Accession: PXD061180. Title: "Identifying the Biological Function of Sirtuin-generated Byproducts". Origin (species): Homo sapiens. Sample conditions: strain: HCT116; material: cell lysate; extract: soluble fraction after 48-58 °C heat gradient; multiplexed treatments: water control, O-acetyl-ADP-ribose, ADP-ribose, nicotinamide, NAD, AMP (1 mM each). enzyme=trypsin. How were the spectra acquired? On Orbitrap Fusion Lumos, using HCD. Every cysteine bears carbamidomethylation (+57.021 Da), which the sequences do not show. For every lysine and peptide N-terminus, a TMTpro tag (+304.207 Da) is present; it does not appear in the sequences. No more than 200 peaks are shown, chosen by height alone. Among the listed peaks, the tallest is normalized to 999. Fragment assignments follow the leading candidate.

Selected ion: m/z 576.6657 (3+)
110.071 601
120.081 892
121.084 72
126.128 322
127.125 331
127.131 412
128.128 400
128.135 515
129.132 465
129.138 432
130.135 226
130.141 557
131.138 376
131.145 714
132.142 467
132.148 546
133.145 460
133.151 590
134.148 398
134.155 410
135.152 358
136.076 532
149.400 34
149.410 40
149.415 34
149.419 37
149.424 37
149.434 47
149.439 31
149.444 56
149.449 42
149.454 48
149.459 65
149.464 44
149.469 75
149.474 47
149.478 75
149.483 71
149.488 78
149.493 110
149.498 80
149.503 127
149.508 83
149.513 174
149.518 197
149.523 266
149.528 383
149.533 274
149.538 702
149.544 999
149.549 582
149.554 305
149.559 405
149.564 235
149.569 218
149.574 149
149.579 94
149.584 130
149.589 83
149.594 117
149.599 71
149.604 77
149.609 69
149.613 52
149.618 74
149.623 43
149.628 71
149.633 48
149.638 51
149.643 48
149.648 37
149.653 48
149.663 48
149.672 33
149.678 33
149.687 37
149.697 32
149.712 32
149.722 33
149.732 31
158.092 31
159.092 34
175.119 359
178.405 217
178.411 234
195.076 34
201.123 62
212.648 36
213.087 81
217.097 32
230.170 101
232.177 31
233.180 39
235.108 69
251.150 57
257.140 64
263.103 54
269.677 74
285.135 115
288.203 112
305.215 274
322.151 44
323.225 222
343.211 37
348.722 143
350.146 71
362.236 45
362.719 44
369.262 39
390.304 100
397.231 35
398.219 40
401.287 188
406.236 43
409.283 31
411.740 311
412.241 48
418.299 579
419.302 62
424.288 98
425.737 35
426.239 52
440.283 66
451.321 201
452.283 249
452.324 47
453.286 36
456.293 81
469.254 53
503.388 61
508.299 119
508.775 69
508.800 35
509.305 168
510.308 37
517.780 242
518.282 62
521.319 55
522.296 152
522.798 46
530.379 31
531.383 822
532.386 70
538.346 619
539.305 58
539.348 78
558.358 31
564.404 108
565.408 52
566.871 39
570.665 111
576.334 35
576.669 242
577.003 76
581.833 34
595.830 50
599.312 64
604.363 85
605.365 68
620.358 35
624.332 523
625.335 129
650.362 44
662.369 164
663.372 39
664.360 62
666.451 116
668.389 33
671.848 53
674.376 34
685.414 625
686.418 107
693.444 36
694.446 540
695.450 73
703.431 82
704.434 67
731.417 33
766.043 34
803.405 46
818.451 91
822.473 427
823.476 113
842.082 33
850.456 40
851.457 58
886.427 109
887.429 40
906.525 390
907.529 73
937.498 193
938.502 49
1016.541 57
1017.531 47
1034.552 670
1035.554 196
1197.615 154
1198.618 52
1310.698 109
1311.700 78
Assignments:
immonium H 110.071
immonium F 120.081
immonium F iso1 121.084
reporter ion 126.128
reporter ion 127.125
reporter ion 127.131
reporter ion 128.128
reporter ion 128.135
reporter ion 129.132
reporter ion 129.138
reporter ion 130.135
reporter ion 130.141
reporter ion 131.138
reporter ion 131.145
reporter ion 132.142
reporter ion 132.148
reporter ion 133.145
reporter ion 133.151
reporter ion 134.148
reporter ion 134.155
reporter ion 135.152
immonium Y 136.076
y1-NH3 158.092
y1 175.119
internal PD 213.087
internal HL 251.150
internal HF-CO 257.140
y4 2+ 269.677
internal HF 285.135
y2 288.203
intact tag 305.215
y5 2+ 343.211
internal PDH 350.146
a1 390.304
internal FHL 398.219
y3 401.287
y6 2+ 411.740
y6 2+ iso1 412.241
b1 418.299
b1 iso1 419.302
y7 2+ 469.254
a2 503.388
y8-H2O 2+ 508.775
y8 2+ 517.780
y8 2+ iso1 518.282
y4-NH3 521.319
b6 2+ 522.296
b6 2+ iso1 522.798
b2 531.383
b2 iso1 532.386
y4 538.346
y4 iso1 539.348
p-H2O 3+ 570.665
p 3+ 576.669
p 3+ iso1 577.003
b7 2+ 595.830
y9 2+ 599.312
b8 2+ 664.360
a3 666.451
y5-NH3 668.389
y5 685.414
y5 iso1 686.418
b3 694.446
b3 iso1 695.450
y6 822.473
y6 iso1 823.476
b5 906.525
b5 iso1 907.529
y7 937.498
y7 iso1 938.502
y8-H2O 1016.541
y8-NH3 1017.531
y8 1034.552
y8 iso1 1035.554
y9 1197.615
y9 iso1 1198.618
y10 1310.698
y10 iso1 1311.700
Shortlist: {"LLYPDHFHLLR": 0.90}
Mods: only the fixed ones
Formula: C77[13C]7H127N19[15N]2O18
Calculated monoisotopic mass: 1726.9844 Da
Bonds covered: 10 of 10
Protein: Serine/threonine-protein phosphatase 5 (PPP5C, P53041)
Residues: 291-301
Protein's organism: Homo sapiens
Measured neutral mass: 1726.975 Da